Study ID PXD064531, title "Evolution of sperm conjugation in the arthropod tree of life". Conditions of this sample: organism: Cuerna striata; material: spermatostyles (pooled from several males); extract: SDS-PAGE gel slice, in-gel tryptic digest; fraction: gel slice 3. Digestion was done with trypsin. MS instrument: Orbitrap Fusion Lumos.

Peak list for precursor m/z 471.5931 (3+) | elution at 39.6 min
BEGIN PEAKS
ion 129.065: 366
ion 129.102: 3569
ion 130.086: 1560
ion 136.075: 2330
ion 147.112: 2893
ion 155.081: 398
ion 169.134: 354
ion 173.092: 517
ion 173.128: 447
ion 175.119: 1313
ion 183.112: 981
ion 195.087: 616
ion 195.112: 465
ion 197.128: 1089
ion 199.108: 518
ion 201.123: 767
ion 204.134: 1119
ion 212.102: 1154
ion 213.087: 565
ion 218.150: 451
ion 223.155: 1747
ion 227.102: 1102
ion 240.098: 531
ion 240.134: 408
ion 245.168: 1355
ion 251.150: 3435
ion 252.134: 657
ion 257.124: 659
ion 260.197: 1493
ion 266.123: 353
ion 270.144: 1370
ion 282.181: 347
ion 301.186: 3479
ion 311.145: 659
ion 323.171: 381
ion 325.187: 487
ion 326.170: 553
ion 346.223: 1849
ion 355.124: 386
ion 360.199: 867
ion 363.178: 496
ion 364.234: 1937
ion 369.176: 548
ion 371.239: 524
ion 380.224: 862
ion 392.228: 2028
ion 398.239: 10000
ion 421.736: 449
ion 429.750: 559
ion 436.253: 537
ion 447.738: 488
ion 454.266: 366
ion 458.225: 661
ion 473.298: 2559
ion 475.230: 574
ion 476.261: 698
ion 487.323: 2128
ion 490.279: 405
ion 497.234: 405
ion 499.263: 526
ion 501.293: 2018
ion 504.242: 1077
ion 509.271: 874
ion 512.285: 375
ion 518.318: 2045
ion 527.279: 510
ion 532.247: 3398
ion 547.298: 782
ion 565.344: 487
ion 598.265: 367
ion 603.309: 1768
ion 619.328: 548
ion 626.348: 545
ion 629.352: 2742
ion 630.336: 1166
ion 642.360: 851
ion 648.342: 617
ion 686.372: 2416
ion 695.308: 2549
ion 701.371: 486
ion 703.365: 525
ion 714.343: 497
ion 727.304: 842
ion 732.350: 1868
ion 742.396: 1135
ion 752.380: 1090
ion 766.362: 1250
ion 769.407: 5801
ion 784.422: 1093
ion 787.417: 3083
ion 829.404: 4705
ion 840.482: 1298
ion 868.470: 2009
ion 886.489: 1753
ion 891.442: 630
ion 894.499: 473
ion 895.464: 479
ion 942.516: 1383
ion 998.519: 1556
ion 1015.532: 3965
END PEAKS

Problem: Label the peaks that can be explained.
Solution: y1 147.112 | y2 204.134 | y3 301.186 | y4 398.239 | y5 527.279 | y6 626.348 | y8 784.422 | b2 251.150 | b3 364.234 | b4 501.293 | b5 629.352 | b6 686.372 | b7 787.417 | b8 886.489 | b9 1015.532 | y1-H2O 129.102 | y1-NH3 130.086 | y5-H2O 509.271 | y9-H2O 2+ 447.738 | b3-H2O 346.223 | b7-H2O 769.407 | b8-H2O 868.470 | b9-H2O 2+ 499.263 | a2 223.155 | a4 473.298 | internal PG 155.081 | internal TV-CO 173.128 | internal TV-H2O 183.112 | internal PP 195.112 | internal EP-CO 199.108 | internal TV 201.123 | internal EP 227.102 | internal PPG 252.134 | internal HQ 266.123 | internal VEP 326.170

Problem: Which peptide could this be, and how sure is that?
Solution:
1. HLLHQGTVEPPGK	99%

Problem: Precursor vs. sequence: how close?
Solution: The deviation from the calculated m/z of 471.5930 is +0.2 ppm.

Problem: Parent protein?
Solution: Alpha-carbonic anhydrase domain-containing protein (g.35650, A0A1B6EKI2, Cuerna arida), residues 271 to 283 (shared; other genes: 1).